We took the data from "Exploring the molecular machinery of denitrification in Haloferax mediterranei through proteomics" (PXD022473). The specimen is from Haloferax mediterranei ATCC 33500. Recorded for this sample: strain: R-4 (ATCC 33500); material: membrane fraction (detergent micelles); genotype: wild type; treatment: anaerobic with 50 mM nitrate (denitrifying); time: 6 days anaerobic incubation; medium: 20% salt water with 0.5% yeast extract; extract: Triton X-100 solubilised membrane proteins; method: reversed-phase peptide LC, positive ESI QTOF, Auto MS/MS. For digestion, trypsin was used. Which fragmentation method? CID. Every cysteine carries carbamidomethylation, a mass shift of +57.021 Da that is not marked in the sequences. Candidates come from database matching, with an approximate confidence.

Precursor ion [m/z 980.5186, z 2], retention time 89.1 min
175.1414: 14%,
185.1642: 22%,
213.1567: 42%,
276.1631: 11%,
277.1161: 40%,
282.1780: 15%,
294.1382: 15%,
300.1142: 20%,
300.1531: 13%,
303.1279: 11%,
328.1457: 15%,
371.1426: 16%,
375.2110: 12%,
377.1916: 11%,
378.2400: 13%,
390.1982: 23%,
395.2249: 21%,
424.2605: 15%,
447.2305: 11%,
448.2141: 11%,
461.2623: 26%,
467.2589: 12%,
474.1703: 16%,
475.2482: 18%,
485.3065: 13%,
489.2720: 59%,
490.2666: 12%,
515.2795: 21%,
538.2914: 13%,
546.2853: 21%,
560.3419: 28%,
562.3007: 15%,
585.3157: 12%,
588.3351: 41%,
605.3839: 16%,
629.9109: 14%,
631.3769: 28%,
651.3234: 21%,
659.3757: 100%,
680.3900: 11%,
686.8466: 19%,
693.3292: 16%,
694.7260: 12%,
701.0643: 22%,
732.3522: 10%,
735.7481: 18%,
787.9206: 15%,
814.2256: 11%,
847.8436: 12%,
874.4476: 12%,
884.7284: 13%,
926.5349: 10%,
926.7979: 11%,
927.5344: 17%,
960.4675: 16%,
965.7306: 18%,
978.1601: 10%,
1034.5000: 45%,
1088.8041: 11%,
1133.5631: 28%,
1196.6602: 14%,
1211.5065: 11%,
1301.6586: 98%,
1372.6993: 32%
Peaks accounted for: y6 = 562.3007, y7 = 693.3292, y11 = 1034.5000, y12 = 1133.5631, y14 = 1301.6586, y14++ = 651.3234, y15 = 1372.6993, y15++ = 686.8466, y18++ = 874.4476, b2 = 213.1567, b4 = 489.2720, b5 = 588.3351, b6 = 659.3757, b9 = 926.5349, b12 = 1196.6602, a2 = 185.1642, a5 = 560.3419, a6 = 631.3769, int FE = 277.1161, int EVA = 300.1531, int LFE = 390.1982, int PAVAQ = 467.2589
Peptide: VLFEVAPAVAQAAMTSGAAR 90%
Modifications: none; Protein match: Bifunctional malic enzyme oxidoreductase/phosphotransacetylase (mdh, I3R7B9); Organism: Haloferax mediterranei; Precursor neutral mass: 1959.023 Da